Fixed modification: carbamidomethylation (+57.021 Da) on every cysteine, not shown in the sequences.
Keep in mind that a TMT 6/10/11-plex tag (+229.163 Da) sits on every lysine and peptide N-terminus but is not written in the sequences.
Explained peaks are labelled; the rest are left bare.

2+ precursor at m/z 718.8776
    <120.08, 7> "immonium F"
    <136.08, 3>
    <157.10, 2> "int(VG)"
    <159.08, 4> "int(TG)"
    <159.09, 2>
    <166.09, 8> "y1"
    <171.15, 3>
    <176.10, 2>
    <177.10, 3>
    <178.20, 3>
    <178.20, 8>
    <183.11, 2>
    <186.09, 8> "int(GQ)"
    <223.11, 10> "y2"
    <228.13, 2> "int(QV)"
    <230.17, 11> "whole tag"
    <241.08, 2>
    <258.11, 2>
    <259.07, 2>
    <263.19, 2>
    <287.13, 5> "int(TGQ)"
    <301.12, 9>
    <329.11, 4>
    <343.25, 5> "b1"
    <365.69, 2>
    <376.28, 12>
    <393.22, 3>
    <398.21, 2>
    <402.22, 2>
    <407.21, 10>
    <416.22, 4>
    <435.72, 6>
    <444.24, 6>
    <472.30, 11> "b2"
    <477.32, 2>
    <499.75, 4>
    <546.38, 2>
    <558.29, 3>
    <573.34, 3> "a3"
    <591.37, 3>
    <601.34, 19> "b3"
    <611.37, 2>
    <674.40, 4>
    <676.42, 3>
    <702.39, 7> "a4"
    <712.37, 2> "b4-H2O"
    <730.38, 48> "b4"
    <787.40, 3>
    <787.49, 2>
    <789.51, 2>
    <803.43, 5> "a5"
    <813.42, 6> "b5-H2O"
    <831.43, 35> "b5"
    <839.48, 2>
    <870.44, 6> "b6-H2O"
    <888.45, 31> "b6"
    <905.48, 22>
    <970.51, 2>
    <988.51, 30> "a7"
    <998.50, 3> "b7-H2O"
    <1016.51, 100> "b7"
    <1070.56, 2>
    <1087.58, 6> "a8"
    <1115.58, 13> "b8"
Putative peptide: LEEETGQVVGF
Estimated confidence: 99%
Not ruled out: nothing close
Modifications: only the fixed ones
Chemical formula: C61[13C]4H102N13[15N]O22
Calculated mass: 1435.7398 Da
Precursor mass error: +0.6 ppm
Protein's organism: Mus musculus

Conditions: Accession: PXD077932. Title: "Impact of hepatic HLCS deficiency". Sample: Mus musculus. Sample details: run type: fraction series; material: liver; genotype: Hlcs floxed; time: 24 h fasted; tmt mix: eGFP-injected control and iCre-injected Hlcs liver knockout; fraction: 23. The proteins were cleaved with trypsin. MS instrument: Orbitrap Fusion Lumos | fragmentation: HCD.